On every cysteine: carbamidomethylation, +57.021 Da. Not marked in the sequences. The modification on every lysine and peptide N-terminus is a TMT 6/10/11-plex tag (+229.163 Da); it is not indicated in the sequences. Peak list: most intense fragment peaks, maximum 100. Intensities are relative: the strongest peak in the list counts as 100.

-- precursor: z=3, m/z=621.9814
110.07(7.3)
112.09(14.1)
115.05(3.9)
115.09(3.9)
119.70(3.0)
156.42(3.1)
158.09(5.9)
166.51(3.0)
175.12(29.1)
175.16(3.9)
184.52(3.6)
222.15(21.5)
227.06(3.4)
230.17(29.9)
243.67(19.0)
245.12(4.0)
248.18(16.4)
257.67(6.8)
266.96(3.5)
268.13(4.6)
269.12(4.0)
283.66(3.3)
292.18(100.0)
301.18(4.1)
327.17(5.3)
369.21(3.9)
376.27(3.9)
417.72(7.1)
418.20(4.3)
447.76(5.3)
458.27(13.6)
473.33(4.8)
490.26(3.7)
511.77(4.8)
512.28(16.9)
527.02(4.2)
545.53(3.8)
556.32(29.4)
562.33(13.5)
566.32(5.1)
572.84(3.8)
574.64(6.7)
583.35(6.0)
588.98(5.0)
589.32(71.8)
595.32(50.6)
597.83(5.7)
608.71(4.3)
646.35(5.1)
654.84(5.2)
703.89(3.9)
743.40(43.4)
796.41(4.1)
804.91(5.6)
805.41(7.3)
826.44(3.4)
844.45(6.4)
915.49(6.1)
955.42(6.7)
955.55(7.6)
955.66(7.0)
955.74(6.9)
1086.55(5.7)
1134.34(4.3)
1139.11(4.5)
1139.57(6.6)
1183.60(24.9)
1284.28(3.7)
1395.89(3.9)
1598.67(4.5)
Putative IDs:
* GRAS[Phospho]PGGGATPSTPVSR, very high
Modifications: phosphorylation on S4
Molecular formula: C71[13C]4H128N24[15N]O28P
Theoretical neutral mass: 1862.9203 Da
Matched intensity: 57%
From protein: Uncharacterized protein (CHLRE_06g305251v5, A0A2K3DR91)
Residues: 172-188
Order not fixed by the main ion series: G1-R2, S12-T13, P14-S16
Peak identities: 112.09 (immonium R-NH3); 115.05 (internal-GG); 158.09 (y1-NH3); 175.12 (y1); 222.15 (b2++); 230.17 (tag ion); 245.12 (y2-NH3); 257.67 (b3++); 269.12 (internal-PGGG); 292.18 (b4-H3PO4++); 369.21 (b6-H3PO4++); 418.20 (b6++); 458.27 (y4); 512.28 (b10-H3PO4++); 583.35 (b4-H3PO4); 589.32 (precursor-H3PO4+++); 646.35 (y6); 654.84 (b13-H3PO4++); 743.40 (y7); 826.44 (y8-H2O); 844.45 (y8); 915.49 (y9); 1086.55 (y12); 1183.60 (y13)

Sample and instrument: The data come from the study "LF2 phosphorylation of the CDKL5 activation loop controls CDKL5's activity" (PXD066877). Species: Chlamydomonas reinhardtii. Proteins were subjected to digestion with trypsin. The peptide ions were fragmented by HCD.